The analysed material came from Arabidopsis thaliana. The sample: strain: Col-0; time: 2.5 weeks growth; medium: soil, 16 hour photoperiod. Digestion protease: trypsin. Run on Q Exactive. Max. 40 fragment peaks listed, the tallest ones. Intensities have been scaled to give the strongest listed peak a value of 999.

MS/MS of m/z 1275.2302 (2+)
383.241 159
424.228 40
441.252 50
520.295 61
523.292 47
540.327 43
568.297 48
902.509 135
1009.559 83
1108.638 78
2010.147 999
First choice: QALQVPLDLESALGLVPFFKPPGL (0.60) or something unlisted (0.40)
Ion assignments:
441.252: b4
520.295: internal PFFK
523.292: b5-NH3
568.297: internal PLDLE
902.509: y8
2010.147: y19